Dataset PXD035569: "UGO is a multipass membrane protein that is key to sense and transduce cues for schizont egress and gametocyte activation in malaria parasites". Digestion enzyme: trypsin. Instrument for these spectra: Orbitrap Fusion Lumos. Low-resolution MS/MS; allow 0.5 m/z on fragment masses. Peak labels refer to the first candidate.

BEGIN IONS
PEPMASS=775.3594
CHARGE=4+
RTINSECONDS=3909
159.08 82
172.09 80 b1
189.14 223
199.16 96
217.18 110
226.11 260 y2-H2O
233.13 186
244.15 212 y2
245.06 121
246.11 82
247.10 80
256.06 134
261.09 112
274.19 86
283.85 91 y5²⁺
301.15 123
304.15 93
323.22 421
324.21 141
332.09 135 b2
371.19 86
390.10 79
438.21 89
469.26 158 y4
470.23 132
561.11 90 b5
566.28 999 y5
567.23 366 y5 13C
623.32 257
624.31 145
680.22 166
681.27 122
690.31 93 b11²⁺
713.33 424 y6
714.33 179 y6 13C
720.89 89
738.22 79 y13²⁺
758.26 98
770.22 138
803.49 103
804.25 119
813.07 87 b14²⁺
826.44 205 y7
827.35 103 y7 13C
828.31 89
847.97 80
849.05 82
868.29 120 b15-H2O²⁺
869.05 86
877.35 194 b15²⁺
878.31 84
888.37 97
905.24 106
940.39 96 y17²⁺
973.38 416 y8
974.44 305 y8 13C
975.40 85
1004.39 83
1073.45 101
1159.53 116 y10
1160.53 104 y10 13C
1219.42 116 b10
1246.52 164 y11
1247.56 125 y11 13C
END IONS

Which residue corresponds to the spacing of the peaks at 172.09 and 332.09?
The two peaks differ by 160.00; this matches cysteine (C) with carbamidomethylation, residue mass 160.03.

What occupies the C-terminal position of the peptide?
Lysine, K.

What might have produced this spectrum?
[Carbamidomethyl]-NC[Carbamidomethyl]GGDC[Carbamidomethyl]KPC[Carbamidomethyl]IC[Carbamidomethyl]TGSEVSSVFIFPPKPK [0.85] / anything else [0.15]

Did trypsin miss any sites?
It has none.